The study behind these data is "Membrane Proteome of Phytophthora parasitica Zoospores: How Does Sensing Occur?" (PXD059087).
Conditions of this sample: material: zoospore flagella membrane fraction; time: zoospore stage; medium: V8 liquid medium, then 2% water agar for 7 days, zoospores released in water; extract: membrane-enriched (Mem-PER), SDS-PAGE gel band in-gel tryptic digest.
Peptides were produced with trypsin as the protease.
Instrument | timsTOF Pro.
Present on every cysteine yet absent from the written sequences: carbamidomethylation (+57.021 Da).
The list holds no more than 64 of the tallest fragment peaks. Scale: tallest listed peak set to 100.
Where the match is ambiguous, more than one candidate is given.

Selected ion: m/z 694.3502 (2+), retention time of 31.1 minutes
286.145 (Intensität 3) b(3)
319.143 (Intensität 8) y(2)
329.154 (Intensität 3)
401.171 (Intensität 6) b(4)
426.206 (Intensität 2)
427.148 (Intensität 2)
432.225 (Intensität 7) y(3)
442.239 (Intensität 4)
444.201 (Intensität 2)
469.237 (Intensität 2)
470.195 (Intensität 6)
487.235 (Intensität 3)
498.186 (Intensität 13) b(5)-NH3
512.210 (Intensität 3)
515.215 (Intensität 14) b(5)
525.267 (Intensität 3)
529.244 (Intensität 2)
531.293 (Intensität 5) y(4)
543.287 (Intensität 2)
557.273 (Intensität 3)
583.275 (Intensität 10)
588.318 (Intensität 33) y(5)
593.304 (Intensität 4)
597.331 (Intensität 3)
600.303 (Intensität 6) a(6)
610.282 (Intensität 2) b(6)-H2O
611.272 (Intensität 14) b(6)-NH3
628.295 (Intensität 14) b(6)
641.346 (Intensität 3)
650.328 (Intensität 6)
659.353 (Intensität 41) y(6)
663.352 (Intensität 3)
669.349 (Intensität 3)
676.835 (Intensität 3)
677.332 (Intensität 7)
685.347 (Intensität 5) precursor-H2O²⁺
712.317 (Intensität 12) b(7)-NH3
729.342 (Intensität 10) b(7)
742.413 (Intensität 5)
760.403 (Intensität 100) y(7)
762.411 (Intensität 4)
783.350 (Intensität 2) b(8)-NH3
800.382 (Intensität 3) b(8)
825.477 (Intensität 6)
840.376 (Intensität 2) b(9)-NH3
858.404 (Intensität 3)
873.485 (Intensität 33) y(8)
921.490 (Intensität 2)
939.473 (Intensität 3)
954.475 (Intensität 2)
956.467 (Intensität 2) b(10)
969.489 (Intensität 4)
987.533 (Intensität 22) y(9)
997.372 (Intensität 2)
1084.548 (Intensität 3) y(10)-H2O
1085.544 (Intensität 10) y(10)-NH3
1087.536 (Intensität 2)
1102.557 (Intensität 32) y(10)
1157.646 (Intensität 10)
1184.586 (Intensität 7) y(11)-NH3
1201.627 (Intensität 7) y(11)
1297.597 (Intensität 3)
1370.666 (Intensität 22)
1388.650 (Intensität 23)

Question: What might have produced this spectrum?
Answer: ADVDNLTAGVIHY
Match probability: 0.99
Also possible: none close

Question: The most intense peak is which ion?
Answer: Peak at m/z 760.403, assigned y(7): the last 7 residues (TAGVIHY), charge 1+.

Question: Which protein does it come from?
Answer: Uncharacterized protein (AM587_10008044, A0A0W8BV22), residues 539 to 551 (not unique: other genes encoding it, 4).